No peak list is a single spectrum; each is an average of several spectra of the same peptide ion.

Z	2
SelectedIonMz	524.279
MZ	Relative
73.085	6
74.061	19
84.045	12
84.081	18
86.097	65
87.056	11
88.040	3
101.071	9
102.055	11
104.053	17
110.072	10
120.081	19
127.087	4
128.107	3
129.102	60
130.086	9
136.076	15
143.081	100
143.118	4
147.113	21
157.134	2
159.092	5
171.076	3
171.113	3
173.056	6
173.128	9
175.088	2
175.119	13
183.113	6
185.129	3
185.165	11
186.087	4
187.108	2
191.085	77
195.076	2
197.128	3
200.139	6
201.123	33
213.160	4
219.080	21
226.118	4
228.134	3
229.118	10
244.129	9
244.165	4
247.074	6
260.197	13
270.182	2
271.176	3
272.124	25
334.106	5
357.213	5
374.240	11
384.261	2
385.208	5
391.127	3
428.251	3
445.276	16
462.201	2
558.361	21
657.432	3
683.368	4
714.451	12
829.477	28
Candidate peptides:
* SMDGVIANLK (prob. 99%)
Modifications: none; Elemental formula: C44H78N12O15S; Theoretical neutral mass: 1046.5430 Da; Cleavages seen: 8 of 9; Organism: Escherichia coli; Order not shown by the fragments: S1-M2
Interpreted peaks: y1 = 147.113 | y2 = 260.197 | y3 = 374.240 | y4 = 445.276 | y5 = 558.361 | y6 = 657.432 | y7 = 714.451 | y8 = 829.477 | b2 = 219.080 | b3 = 334.106 | b4 = 391.127 | y1-18 = 129.102 | y1-17 = 130.086 | y3-17 = 357.213 | y4-17 = 428.251 | a2 = 191.085 | int(IA-28) = 157.134 | int(DG) = 173.056 | int(IA) = 185.129 | int(VI-28) = 185.165 | int(AN) = 186.087 | int(NL-28) = 200.139 | int(VI) = 213.160 | int(NL) = 228.134 | int(MD) = 247.074 | int(GVI) = 270.182 | int(DGV) = 272.124 | int(DGVI) = 385.208 | Imm-K-17 = 84.081 | Imm-L/I = 86.097 | Imm-N = 87.056 | Imm-D = 88.040 | Imm-M = 104.053

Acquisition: Biological source: Escherichia coli. Fragmentation mode: HCD.